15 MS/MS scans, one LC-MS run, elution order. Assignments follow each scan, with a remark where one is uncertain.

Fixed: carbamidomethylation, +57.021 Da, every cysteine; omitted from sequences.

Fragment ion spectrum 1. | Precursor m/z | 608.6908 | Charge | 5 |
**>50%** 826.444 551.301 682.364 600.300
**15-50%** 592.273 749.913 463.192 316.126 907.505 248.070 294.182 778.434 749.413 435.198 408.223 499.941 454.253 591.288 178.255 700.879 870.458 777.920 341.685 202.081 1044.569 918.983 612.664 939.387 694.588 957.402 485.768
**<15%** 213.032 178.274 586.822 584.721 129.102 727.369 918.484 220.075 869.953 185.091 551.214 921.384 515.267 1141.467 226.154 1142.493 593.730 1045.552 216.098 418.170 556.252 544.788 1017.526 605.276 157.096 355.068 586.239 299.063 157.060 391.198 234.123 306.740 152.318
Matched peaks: 682.364 (y6); 341.685 (y6++); 907.505 (y8); 454.253 (y8++); 1044.569 (y9); 700.879 (y12++); 749.413 (y13++); 499.941 (y13+++); 777.920 (y14++); 826.444 (y15++); 551.301 (y15+++); 869.953 (y16++); 918.484 (y17++); 612.664 (y17+++); 591.288 (y29^5); 248.070 (b2); 593.730 (b13-H2O++); 220.075 (a2); 605.276 (precursor-NH3^5); 157.096 (internal SP-CO); 185.091 (internal SP); 216.098 (internal SQ); 226.154 (internal PK); 749.913 (y13++ isotope); 870.458 (y16++ isotope); 918.983 (y17++ isotope)
Sequences that fit:
1. SCSQAGHAGSSSSPSPGPPMKHPKPSVHSR (90%)
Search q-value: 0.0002
Taxon: Mus musculus

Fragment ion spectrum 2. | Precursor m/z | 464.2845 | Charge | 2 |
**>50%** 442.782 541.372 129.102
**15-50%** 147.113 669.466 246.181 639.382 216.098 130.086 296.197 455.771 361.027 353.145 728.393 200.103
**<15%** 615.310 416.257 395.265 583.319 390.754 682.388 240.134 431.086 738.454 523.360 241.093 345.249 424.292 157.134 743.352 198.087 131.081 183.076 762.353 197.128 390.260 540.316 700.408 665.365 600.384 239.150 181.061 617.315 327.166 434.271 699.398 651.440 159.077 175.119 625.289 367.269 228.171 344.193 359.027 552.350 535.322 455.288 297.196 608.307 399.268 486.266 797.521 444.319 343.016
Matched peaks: 147.113 (y1); 246.181 (y2); 345.249 (y3); 583.319 (b5); 682.388 (b6); 129.102 (y1-H2O); 130.086 (y1-NH3); 228.171 (y2-H2O); 665.365 (b6-NH3); 455.771 (precursor-NH3++)
Sequences that fit:
1. QNINIVVK (85%)
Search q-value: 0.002
Taxon: Mus musculus

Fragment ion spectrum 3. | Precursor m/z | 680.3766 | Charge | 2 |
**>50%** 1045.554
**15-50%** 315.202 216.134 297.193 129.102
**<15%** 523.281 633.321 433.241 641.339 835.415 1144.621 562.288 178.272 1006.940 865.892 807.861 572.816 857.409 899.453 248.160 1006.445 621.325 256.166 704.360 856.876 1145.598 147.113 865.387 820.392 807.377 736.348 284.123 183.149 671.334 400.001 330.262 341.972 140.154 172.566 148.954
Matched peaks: 147.113 (y1); 621.325 (y6); 736.348 (y7); 835.415 (y8); 1045.554 (y10); 523.281 (y10++); 1144.621 (y11); 572.816 (y11++); 216.134 (b2); 315.202 (b3); 129.102 (y1-H2O); 297.193 (b3-H2O)
Sequences that fit:
1. SKVPLVDSSGKDK (99%)
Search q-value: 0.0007
Taxon: Mus musculus

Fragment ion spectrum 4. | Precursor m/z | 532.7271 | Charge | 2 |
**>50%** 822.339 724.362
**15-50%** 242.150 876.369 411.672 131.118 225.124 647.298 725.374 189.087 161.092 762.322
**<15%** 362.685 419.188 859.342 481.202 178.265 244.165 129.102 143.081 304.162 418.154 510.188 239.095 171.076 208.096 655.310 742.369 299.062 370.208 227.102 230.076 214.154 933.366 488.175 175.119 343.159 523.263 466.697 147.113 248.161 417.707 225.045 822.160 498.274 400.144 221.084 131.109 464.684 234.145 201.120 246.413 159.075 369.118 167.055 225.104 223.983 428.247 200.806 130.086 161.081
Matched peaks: 304.162 (y2); 419.188 (y3); 647.298 (y5); 762.322 (y6); 876.369 (y7); 189.087 (b2); 418.154 (b4); 859.342 (y7-NH3); 171.076 (b2-H2O); 400.144 (b4-H2O); 161.092 (a2); 343.159 (internal NDI)
Sequences that fit:
1. STNDIDDRE (99%)
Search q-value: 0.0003
Taxon: Mus musculus

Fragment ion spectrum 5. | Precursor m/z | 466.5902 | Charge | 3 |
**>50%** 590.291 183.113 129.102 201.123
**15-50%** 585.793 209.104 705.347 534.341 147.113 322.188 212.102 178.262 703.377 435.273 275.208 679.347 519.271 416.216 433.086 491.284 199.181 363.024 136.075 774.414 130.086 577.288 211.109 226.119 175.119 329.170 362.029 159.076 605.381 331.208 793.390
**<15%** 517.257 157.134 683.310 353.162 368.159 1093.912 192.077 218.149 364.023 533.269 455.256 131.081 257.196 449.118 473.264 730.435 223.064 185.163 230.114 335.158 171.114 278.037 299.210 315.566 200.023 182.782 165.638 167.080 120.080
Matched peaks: 147.113 (y1); 275.208 (y2); 491.284 (y4); 679.347 (y6); 793.390 (y7); 209.104 (b2); 322.188 (b3); 435.273 (b4); 534.341 (b5); 605.381 (b6); 129.102 (y1-H2O); 130.086 (y1-NH3); 257.196 (y2-H2O)
Sequences that fit:
1. AHLIVANGMTDKK (99%)
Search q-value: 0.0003
Taxon: Mus musculus

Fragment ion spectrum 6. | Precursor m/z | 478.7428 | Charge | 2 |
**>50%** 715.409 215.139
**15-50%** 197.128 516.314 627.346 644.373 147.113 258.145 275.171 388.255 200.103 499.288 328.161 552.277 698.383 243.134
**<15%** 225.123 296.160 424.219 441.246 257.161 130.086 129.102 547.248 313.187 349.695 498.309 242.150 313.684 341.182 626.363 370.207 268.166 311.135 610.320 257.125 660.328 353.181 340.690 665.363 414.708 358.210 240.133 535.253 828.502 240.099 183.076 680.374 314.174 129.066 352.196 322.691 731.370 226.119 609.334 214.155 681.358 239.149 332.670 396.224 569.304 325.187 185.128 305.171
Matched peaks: 547.248 (y5); 660.328 (y6); 731.370 (y7); 414.708 (y8++); 129.066 (b2); 226.119 (b3)
Sequences that fit:
1. AGPALGEGER (90%)
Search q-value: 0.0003
Taxon: Mus musculus

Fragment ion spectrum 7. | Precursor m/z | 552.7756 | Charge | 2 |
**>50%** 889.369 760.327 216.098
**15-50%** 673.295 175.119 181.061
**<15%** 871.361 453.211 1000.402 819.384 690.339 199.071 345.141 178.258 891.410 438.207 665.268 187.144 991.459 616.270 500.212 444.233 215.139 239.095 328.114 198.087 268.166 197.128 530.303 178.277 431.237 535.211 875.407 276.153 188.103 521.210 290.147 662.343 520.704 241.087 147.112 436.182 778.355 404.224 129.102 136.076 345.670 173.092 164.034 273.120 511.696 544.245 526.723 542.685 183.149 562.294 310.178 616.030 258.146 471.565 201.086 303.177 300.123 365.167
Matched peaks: 175.119 (y1); 303.177 (y2); 431.237 (y3); 530.303 (y4); 690.339 (y5); 345.670 (y5++); 819.384 (y6); 991.459 (y8); 215.139 (b2); 673.295 (y5-NH3); 197.128 (b2-H2O); 268.166 (b3-H2O); 187.144 (a2)
Sequences that fit:
1. LTAECVQQR (99%)
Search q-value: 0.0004
Taxon: Mus musculus
Probable co-eluting peptide: SQESGYYDR [z=2] - 216.098 (b2); 290.147 (y2); 345.141 (b3); 453.211 (y3); 616.270 (y4); 760.327 (y6); 889.369 (y7)

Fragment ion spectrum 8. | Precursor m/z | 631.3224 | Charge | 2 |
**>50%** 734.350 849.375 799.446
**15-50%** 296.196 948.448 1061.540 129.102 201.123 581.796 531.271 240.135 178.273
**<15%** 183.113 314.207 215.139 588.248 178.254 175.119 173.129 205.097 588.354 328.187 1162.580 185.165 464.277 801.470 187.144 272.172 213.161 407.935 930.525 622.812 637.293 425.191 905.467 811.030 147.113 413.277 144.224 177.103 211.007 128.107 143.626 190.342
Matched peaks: 147.113 (y1); 637.293 (y5); 734.350 (y6); 849.375 (y7); 425.191 (y7++); 948.448 (y8); 1061.540 (y9); 531.271 (y9++); 1162.580 (y10); 581.796 (y10++); 201.123 (b2); 314.207 (b3); 413.277 (b4); 129.102 (y1-H2O); 183.113 (b2-H2O); 296.196 (b3-H2O); 173.129 (a2); 622.812 (precursor-NH3++); 185.165 (internal LV-CO); 187.144 (internal TL-CO); 213.161 (internal LV); 215.139 (internal TL); 328.187 (internal LVD); 588.248 (internal PSCKD)
Sequences that fit:
1. VTLVDPSCKDK (90%)
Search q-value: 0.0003
Taxon: Mus musculus

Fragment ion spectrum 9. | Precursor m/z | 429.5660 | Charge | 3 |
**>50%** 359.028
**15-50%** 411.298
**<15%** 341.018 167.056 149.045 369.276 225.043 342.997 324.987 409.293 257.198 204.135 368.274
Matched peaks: 204.135 (y2)
Sequences that fit:
1. LLGHGNSGSIFGK (60%)

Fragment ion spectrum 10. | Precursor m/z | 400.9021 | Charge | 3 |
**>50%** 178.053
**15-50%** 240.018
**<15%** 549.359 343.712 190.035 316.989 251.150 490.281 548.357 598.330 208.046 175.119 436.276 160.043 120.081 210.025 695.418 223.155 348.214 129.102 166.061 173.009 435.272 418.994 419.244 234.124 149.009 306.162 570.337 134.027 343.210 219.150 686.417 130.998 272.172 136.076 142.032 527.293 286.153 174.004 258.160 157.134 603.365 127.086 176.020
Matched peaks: 175.119 (y1); 306.162 (y2); 419.244 (y3); 490.281 (y4); 603.365 (y5); 527.293 (b4); 598.330 (b5); 127.086 (b2-NH3++); 570.337 (a5)
Sequences that fit:
1. LREQALALMR (90%)
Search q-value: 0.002
Taxon: Mus musculus

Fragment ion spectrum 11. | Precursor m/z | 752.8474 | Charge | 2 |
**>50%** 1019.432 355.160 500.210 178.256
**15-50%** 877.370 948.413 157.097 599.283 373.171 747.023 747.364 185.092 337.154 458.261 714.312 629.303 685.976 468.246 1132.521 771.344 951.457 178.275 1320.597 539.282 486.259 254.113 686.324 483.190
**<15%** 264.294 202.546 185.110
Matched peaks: 500.210 (y4); 599.283 (y5); 714.312 (y6); 877.370 (y7); 948.413 (y8); 1019.432 (y9); 1132.521 (y10); 1320.597 (y12); 185.092 (b2); 373.171 (b4); 486.259 (b5); 483.190 (y4-NH3); 254.113 (b3-H2O); 355.160 (b4-H2O); 468.246 (b5-H2O); 539.282 (b6-H2O); 157.097 (a2); 458.261 (a5)
Sequences that fit:
1. SPSTIAAYDVHNTE (99%)
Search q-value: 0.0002
Taxon: Mus musculus

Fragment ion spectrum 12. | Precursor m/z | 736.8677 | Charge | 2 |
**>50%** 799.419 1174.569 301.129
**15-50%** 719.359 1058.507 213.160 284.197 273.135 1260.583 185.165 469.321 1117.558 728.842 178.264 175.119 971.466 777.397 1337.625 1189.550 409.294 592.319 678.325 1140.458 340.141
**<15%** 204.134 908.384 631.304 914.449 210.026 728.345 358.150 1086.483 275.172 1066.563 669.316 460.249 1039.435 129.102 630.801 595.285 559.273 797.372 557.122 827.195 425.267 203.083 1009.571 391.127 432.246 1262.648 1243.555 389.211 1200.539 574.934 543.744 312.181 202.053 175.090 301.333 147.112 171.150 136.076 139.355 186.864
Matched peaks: 175.119 (y1); 312.181 (y2); 425.267 (y3); 799.419 (y6); 914.449 (y7); 971.466 (y8); 1058.507 (y9); 1189.550 (y10); 595.285 (y10++); 1260.583 (y11); 630.801 (y11++); 213.160 (b2); 284.197 (b3); 1243.555 (y11-NH3); 678.325 (y12-H2O++); 185.165 (a2); 728.345 (precursor-NH3++); 391.127 (internal MSGD); 136.076 (immonium Y); 631.304 (y11++ isotope)
Sequences that fit:
1. VLAMSGDPNYLHR (99%)
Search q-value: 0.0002
Taxon: Mus musculus

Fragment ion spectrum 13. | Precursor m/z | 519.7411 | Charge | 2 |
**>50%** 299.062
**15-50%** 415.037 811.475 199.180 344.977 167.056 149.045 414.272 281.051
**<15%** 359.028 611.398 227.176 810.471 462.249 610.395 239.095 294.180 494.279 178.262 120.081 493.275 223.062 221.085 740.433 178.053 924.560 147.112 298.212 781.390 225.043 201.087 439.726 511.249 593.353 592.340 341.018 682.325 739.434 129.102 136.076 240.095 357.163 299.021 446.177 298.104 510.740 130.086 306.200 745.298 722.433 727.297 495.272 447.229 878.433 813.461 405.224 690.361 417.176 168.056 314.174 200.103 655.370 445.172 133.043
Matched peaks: 147.112 (y1); 294.180 (y2); 682.325 (y5); 781.390 (y6); 878.433 (y7); 439.726 (y7++); 357.163 (b3); 745.298 (b6); 129.102 (y1-H2O); 130.086 (y1-NH3); 727.297 (b6-H2O); 133.043 (a1); 510.740 (precursor-H2O++); 120.081 (immonium F)
Sequences that fit:
1. CPVCLDFK (90%)
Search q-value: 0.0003
Taxon: Mus musculus
Probable co-eluting peptide: LLAEPVPGIK [z=2] - 227.176 (b2); 298.212 (b3); 414.272 (y4); 610.395 (y6); 739.434 (y7); 810.471 (y8)

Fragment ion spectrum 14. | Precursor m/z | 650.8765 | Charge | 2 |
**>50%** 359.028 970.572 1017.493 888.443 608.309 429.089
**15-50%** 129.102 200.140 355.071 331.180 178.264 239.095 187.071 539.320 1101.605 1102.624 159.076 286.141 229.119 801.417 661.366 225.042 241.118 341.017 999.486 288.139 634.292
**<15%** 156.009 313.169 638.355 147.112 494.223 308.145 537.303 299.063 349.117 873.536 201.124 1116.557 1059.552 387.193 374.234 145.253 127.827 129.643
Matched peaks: 147.112 (y1); 661.366 (y6); 970.572 (y9); 1101.605 (y10); 200.140 (b2); 331.180 (b3); 129.102 (y1-H2O); 313.169 (b3-H2O)
Sequences that fit:
1. AKMPIVGLGTWK (60%)
2. AKMPLVGLGTWK (30%)
The sequence fits with Ile and with Leu.

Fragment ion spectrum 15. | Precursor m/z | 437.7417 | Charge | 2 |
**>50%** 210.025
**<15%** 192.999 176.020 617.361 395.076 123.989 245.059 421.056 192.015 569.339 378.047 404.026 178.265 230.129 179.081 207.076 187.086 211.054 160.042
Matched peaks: 617.361 (y5); 230.129 (a2)
Sequences that fit:
1. AWLDITR (60%)

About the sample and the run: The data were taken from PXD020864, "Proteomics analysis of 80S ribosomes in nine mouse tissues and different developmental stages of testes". Sample from Mus musculus. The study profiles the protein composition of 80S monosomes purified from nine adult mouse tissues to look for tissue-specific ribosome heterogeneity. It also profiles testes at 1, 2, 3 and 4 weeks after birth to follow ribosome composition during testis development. Recorded for this sample: material: testis; time: 4 weeks postnatal; extract: 80S ribosome (monosome) proteins. The digesting enzyme was trypsin. The instrument was Orbitrap Fusion Lumos, and the fragmentation method was HCD.